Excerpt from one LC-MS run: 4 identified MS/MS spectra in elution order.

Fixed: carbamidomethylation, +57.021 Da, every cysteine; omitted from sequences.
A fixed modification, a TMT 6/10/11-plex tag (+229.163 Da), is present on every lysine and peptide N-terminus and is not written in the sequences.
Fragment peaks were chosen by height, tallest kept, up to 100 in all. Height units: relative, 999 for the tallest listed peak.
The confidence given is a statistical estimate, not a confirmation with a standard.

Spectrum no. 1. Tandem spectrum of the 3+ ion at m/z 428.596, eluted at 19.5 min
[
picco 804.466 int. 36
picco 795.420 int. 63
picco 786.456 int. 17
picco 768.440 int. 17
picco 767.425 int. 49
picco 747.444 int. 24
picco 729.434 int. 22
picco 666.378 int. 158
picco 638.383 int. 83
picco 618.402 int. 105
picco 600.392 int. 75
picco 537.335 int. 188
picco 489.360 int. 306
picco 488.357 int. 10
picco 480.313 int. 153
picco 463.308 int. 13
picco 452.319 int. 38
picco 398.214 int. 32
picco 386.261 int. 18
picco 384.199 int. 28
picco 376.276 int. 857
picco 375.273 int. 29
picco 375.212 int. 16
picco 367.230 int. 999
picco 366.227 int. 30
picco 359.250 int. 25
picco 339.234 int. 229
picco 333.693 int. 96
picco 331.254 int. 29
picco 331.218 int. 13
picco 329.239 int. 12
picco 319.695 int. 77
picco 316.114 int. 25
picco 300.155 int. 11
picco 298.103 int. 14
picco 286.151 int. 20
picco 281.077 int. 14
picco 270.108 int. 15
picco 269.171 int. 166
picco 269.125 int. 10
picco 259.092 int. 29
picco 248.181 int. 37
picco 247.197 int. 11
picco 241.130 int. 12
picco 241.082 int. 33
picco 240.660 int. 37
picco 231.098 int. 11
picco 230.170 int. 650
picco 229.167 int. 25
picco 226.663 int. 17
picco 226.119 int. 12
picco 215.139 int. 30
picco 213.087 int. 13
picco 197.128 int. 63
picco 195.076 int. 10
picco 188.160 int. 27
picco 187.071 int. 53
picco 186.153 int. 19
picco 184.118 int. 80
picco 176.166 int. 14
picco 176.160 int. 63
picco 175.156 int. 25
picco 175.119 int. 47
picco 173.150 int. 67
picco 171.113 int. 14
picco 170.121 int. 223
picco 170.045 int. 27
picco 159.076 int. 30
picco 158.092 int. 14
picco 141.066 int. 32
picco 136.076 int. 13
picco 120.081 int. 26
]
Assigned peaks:
* 159.076 = int(GE-CO)
* 171.113 = int(LG)
* 184.118 = b1++
* 187.071 = int(GE)
* 230.170 = tag ion
* 231.098 = int(EE-CO)
* 240.660 = b2++
* 241.082 = int(EE-H2O)
* 259.092 = int(EE)
* 269.171 = b3++
* 298.103 = int(GEE-H2O)
* 300.155 = int(LGE)
* 316.114 = int(GEE)
* 333.693 = b4++
* 339.234 = a1+
* 359.250 = y1-NH3+
* 367.230 = b1+
* 376.276 = y1+
* 398.214 = b5++
* 452.319 = a2+
* 480.313 = b2+
* 489.360 = y2+
* 537.335 = b3+
* 600.392 = y3-H2O+
* 618.402 = y3+
* 638.383 = a4+
* 666.378 = b4+
* 729.434 = y4-H2O+
* 747.444 = y4+
* 767.425 = a5+
* 786.456 = y5-H2O+
* 795.420 = b5+
* 804.466 = y5+
Call: HLGEEIK, 99%
Mods: only the fixed ones
Chemical formula: C52[13C]8H100N12[15N]2O16

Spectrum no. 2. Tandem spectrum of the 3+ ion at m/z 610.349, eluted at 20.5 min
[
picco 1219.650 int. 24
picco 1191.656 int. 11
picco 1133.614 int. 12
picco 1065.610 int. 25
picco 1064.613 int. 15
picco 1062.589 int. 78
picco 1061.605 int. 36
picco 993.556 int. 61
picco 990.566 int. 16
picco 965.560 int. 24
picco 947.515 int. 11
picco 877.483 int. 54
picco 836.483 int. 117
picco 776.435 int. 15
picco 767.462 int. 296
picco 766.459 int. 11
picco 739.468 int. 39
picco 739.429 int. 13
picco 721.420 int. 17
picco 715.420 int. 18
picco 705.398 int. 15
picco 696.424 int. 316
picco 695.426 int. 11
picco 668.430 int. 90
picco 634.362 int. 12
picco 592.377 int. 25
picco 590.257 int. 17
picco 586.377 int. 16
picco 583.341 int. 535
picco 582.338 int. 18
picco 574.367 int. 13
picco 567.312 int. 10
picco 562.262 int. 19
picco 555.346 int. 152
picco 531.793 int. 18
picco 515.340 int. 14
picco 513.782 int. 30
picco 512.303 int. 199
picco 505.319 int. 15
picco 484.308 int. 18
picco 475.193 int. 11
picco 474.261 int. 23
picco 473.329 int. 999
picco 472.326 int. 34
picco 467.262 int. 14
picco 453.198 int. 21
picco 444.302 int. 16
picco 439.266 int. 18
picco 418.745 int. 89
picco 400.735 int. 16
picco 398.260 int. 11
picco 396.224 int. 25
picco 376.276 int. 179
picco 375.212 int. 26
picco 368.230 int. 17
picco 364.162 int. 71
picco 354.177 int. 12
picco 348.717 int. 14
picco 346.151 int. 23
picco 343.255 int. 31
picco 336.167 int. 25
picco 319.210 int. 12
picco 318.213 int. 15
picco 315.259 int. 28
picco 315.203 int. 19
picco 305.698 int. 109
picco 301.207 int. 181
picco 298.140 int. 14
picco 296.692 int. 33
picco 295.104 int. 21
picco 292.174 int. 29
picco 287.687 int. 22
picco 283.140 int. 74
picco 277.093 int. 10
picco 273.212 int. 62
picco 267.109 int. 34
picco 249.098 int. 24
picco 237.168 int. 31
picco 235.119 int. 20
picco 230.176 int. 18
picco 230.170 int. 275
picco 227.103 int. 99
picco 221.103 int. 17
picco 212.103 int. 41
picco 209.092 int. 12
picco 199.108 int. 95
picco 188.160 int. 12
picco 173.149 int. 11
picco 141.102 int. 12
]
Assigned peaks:
* 199.108 = int(PE-CO)
* 209.092 = int(PE-H2O)
* 212.103 = int(PN)
* 227.103 = int(PE)
* 230.170 = tag ion
* 235.119 = int(HP)
* 237.168 = y2++
* 249.098 = int(EH-H2O)
* 267.109 = int(EH)
* 273.212 = a1+
* 283.140 = int(PNA)
* 298.140 = int(APE)
* 301.207 = b1+
* 305.698 = y3++
* 346.151 = int(PEH-H2O)
* 364.162 = int(PEH)
* 376.276 = y1+
* 396.224 = int(PNAL)
* 398.260 = b2+
* 418.745 = y5++
* 453.198 = int(PEPE)
* 467.262 = int(PNALA)
* 473.329 = y2+
* 474.261 = y6-H2O++
* 484.308 = a3+
* 512.303 = b3+
* 531.793 = y7++
* 555.346 = a4+
* 567.312 = y8++
* 583.341 = b4+
* 590.257 = int(PEPEH)
* 592.377 = y3-H2O+
* 668.430 = a5+
* 696.424 = b5+
* 721.420 = y4-H2O+
* 739.429 = y4+
* 739.468 = a6+
* 767.462 = b6+
* 836.483 = y5+
* 947.515 = y6-H2O+
* 965.560 = a8+
* 993.556 = b8+
* 1133.614 = y8+
* 1191.656 = a10+
* 1219.650 = b10+
Call: APNALAPEPEHPK, 99%
Mods: only the fixed ones
Chemical formula: C77[13C]8H135N19[15N]2O23

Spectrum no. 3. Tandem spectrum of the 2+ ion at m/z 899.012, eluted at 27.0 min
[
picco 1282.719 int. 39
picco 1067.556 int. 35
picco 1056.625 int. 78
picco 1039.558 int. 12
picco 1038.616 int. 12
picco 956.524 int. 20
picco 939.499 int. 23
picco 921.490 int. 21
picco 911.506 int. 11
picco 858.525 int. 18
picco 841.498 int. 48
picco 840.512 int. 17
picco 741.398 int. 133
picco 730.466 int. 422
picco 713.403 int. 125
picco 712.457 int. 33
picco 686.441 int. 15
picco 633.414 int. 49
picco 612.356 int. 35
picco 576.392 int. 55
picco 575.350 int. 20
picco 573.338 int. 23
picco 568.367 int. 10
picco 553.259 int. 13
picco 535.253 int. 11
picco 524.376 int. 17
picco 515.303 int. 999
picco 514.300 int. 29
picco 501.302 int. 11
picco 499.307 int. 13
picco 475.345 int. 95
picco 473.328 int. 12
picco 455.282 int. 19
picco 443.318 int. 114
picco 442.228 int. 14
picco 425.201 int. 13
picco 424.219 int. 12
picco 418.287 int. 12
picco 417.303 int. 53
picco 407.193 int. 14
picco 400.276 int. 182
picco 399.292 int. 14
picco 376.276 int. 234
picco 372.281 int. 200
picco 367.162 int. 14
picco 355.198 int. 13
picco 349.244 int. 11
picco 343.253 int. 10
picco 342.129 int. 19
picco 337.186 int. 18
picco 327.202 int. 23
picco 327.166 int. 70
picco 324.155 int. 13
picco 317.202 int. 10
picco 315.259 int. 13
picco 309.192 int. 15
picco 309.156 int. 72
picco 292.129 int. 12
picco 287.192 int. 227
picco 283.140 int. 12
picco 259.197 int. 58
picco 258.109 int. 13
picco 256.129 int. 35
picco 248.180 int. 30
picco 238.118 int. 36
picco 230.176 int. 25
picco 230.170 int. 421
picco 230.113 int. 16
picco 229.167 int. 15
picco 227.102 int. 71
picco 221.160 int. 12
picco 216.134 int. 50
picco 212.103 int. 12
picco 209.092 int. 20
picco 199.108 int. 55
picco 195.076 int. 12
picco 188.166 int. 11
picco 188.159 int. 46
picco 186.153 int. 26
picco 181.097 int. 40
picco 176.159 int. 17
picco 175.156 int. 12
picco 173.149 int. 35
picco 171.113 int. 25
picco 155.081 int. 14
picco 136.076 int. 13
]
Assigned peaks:
* 155.081 = int(PG)
* 171.113 = int(PT-CO)
* 181.097 = int(PT-H2O)
* 199.108 = int(PT)
* 209.092 = int(PE-H2O)
* 212.103 = int(TQ-H2O)
* 227.102 = int(PE)
* 230.113 = int(TQ)
* 230.170 = tag ion
* 238.118 = int(PGT-H2O)
* 256.129 = int(PGT)
* 259.197 = a1+
* 283.140 = int(QPG)
* 287.192 = b1+
* 309.156 = int(PTQ-H2O)
* 324.155 = int(PEP)
* 327.166 = int(PTQ)
* 342.129 = int(DPE)
* 355.198 = int(PGTV)
* 372.281 = a2+
* 376.276 = y1+
* 400.276 = b2+
* 424.219 = int(PTQP)
* 425.201 = int(PEPT)
* 475.345 = y2+
* 515.303 = b3+
* 553.259 = int(PEPTQ)
* 576.392 = y3+
* 612.356 = b4+
* 633.414 = y4+
* 712.457 = y5-H2O+
* 713.403 = a5+
* 730.466 = y5+
* 741.398 = b5+
* 840.512 = y6-H2O+
* 841.498 = y6-NH3+
* 858.525 = y6+
* 911.506 = a7+
* 921.490 = b7-H2O+
* 939.499 = b7+
* 1038.616 = y8-H2O+
* 1039.558 = a8+
* 1056.625 = y8+
* 1067.556 = b8+
* 1282.719 = y10+
Call: GLDPEPTQPGTVK, 99%
Mods: only the fixed ones
Chemical formula: C74[13C]8H135N17[15N]2O25

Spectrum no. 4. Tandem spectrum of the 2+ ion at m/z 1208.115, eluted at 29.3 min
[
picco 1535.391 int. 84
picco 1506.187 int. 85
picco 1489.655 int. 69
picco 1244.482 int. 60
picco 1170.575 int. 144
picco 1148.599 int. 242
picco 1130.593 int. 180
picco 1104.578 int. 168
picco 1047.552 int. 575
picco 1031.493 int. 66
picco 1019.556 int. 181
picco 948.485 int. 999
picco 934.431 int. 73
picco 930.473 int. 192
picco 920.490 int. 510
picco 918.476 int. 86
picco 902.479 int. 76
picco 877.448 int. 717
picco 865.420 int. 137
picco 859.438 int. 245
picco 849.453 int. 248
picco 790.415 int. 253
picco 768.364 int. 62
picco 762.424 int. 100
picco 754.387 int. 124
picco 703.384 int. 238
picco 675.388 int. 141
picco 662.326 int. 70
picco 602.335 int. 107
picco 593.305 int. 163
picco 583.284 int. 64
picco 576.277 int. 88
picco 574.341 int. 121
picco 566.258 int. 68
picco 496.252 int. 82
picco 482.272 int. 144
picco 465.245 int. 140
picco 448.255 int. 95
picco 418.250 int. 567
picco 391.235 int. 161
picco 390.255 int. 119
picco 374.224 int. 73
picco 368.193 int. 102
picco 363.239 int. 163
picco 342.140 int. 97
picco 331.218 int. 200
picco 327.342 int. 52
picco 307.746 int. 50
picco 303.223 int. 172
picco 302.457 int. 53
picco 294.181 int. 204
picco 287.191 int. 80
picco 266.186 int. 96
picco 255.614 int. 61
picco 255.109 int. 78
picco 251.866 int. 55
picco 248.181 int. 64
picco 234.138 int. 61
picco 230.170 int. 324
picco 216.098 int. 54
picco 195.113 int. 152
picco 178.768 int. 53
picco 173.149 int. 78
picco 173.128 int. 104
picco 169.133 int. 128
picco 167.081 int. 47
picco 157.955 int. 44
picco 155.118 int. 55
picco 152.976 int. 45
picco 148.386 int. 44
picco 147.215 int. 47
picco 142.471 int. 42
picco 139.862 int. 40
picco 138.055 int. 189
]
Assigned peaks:
* 195.113 = int(PP)
* 216.098 = int(QS)
* 230.170 = tag ion
* 294.181 = int(PPV)
* 303.223 = a1+
* 331.218 = b1+
* 368.193 = int(PVGN)
* 390.255 = a2+
* 391.235 = int(PPPV)
* 418.250 = b2+
* 448.255 = int(PPPVG)
* 465.245 = int(PPVGN)
* 496.252 = int(PVGNQ)
* 574.341 = a4+
* 583.284 = int(PVGNQS)
* 593.305 = int(PPVGNQ)
* 602.335 = b4+
* 675.388 = a5+
* 703.384 = b5+
* 762.424 = a6+
* 790.415 = b6+
* 849.453 = a7+
* 859.438 = b7-H2O+
* 877.448 = b7+
* 920.490 = a8+
* 930.473 = b8-H2O+
* 948.485 = b8+
* 1019.556 = a9+
* 1047.552 = b9+
* 1130.593 = b10-H2O+
* 1148.599 = b10+
* 1170.575 = y12+
Call: TSPSTSSAVTPPPVGNQSGQSIS, 90%
Mods: only the fixed ones
Chemical formula: C98[13C]4H168N27[15N]O39

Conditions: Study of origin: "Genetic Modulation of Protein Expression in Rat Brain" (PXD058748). The biological material was derived from Rattus norvegicus. Protein digestion was performed with trypsin. Instrument used: Orbitrap Fusion. Fragmentation used: HCD.